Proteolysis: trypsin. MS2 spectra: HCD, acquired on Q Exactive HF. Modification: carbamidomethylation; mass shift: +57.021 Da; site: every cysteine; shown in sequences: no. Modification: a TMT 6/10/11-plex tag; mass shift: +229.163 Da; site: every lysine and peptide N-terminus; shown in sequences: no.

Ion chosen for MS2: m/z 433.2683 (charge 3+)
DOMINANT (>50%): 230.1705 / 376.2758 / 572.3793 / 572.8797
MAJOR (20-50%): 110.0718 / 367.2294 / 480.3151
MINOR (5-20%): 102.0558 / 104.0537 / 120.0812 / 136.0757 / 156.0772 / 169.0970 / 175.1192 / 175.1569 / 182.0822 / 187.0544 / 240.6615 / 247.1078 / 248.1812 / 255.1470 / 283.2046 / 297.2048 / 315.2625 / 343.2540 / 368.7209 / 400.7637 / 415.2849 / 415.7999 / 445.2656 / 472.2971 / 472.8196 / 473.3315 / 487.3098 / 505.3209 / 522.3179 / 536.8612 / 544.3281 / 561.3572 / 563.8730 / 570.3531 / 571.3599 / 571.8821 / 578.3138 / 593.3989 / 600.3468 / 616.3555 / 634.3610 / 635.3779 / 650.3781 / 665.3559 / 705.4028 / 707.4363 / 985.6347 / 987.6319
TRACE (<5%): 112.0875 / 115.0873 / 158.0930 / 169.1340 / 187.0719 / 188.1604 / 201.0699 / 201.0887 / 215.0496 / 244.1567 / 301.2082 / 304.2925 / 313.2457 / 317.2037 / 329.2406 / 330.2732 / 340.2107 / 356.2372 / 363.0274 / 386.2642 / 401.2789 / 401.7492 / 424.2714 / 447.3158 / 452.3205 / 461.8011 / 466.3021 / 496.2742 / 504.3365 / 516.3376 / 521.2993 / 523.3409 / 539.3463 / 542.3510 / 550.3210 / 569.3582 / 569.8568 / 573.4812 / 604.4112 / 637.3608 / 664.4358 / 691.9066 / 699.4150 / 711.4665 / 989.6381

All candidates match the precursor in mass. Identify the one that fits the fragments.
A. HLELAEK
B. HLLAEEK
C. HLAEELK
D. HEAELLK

Final answer: B, HLLAEEK. Matches among the b and y ions: 5 for A, 10 for B, 4 for C and 3 for D.

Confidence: 0.99
Annotation: 102.0558: imm. E; 110.0718: imm. H; 230.1705: cleaved tag; 240.6615: b2^2; 244.1567: y2-18^2; 297.2048: b3^2; 367.2294: b1; 376.2758: y1; 452.3205: a2; 480.3151: b2; 487.3098: y2-18; 505.3209: y2; 593.3989: b3; 616.3555: y3-18; 634.3610: y3; 664.4358: b4; 705.4028: y4